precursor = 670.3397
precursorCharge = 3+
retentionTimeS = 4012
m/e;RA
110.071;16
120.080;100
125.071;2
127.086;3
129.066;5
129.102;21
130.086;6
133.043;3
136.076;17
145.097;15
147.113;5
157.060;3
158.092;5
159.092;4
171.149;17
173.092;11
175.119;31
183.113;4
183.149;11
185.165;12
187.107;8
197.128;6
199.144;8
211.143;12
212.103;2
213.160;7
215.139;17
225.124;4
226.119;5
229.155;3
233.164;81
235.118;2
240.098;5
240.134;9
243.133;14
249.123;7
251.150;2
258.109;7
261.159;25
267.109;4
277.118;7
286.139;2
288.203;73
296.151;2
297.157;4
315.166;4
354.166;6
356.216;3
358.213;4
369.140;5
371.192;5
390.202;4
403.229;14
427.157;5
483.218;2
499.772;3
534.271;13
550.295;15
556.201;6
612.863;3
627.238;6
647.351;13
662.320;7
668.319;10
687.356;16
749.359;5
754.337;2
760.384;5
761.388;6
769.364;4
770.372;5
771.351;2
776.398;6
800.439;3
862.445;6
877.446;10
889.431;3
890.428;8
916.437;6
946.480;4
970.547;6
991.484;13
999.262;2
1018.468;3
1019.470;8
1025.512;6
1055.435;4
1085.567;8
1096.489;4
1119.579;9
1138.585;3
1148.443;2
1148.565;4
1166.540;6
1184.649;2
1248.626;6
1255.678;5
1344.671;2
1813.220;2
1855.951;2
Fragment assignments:
imm. F	120.080
y1-NH3	158.092
y1	175.119
internal IE-CO	215.139
internal IE-H2O	225.124
a2	233.164
internal EQ-H2O	240.098
internal IE	243.133
internal EQ	258.109
b2	261.159
y2	288.203
internal IEL	356.216
internal LEQ	371.192
b3	390.202
y3	403.229
y4	534.271
y5	647.351
b6	760.384
b6+i	761.388
y6	776.398
y7	877.446
b7	889.431
b7+i	890.428
y8	991.484
y9	1119.579
y10	1248.626
Candidate: FIELEQEKNTELMDLR via the M+1 peak
Est. probability: 90%
Formula: C87H142N22O30S; Monoisotopic mass: 2006.9983 Da; Explained intensity: 52%; Protein match: A-kinase anchor protein 9 (AKAP9, Q99996); Precursor neutral mass: 2007.997 Da (M+1 peak)

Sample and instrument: Organism(s): Homo sapiens. The sample: clinical group: histologically normal; time: adult; material: rectum; extract: basic reversed-phase peptide fractionation; method: basic reversed-phase fractionation, LTQ Orbitrap Elite; fraction: 12. Cleavage enzyme: trypsin. How were the ions fragmented? By HCD.